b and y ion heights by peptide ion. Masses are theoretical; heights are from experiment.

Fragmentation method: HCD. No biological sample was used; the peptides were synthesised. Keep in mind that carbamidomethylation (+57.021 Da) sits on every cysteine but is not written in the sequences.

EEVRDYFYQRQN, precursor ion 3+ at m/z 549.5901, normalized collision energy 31
545.279 : 999 y4
708.342 : 979 y5
417.220 : 360 y3
694.839 : 290 y10++
792.352 : 260 b6
939.421 : 240 b7
629.289 : 170 b5
354.675 : 130 y5++
645.305 : 130 y9++
855.411 : 130 y6
133.061 : 100 y1
759.360 : 80 y11++
693.826 : 60 b10++
259.092 : 50 b2
261.119 : 40 y2
514.262 : 40 b4
757.855 : 40 b11++
1102.484 : 30 b8
273.143 : 20 y4++
428.209 : 20 y6++
315.148 : 10 b5++

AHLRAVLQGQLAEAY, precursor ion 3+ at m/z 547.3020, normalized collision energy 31
537.812 : 999 b10++
182.081 : 819 y1
594.354 : 480 b11++
253.118 : 270 y2
629.873 : 260 b12++
445.272 : 150 b8++
694.394 : 130 b13++
1074.617 : 110 b10
761.478 : 100 b7
473.783 : 90 b9++
648.394 : 90 b6
209.103 : 80 b2
889.537 : 70 b8
946.558 : 50 b9
729.912 : 30 b14++
322.187 : 20 b3
381.243 : 20 b7++
478.288 : 20 b4
549.326 : 20 b5
1187.701 : 20 b11
324.701 : 10 b6++

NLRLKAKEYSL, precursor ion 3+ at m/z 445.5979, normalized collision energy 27
602.346 : 999 b10++
132.102 : 490 y1
558.830 : 310 b9++
219.134 : 210 y2
554.330 : 130 y9++
610.872 : 120 y10++
710.372 : 100 y6
477.298 : 70 b8++
384.235 : 60 b3
497.319 : 60 b4
412.777 : 50 b7++
625.414 : 50 b5
348.729 : 30 b6++
639.335 : 30 y5
228.134 : 20 b2
313.211 : 20 b5++
696.452 : 20 b6
419.737 : 10 y7++

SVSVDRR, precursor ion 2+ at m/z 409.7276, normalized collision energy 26
331.220 : 999 y2
175.119 : 723 y1
187.108 : 553 b2
632.347 : 404 y5
316.677 : 340 y5++
488.235 : 298 b5
644.336 : 234 b6
366.212 : 170 y6++
373.208 : 149 b4
274.140 : 128 b3
446.247 : 64 y3
545.315 : 64 y4

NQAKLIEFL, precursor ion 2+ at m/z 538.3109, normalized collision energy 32
279.170 : 999 y2
132.102 : 779 y1
797.452 : 599 b7
243.109 : 589 b2
555.325 : 500 b5
314.146 : 330 b3
833.513 : 300 y7
668.409 : 280 b6
442.241 : 130 b4
944.520 : 120 b8
762.476 : 90 y6
399.229 : 50 b7++
472.764 : 20 b8++

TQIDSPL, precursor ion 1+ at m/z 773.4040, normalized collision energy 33
230.114 : 999 b2
229.155 : 519 y2
316.187 : 150 y3
343.198 : 120 b3
458.225 : 70 b4
545.257 : 70 b5
544.298 : 20 y5

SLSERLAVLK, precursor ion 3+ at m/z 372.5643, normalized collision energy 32
147.113 : 999 y1
458.285 : 659 y8++
260.197 : 410 y2
201.123 : 220 b2
514.827 : 70 y9++
359.265 : 50 y3
350.247 : 40 y6++
414.769 : 40 y7++
430.302 : 40 y4
543.386 : 30 y5
757.420 : 20 b7
915.562 : 20 y8
573.299 : 10 b5
699.488 : 10 y6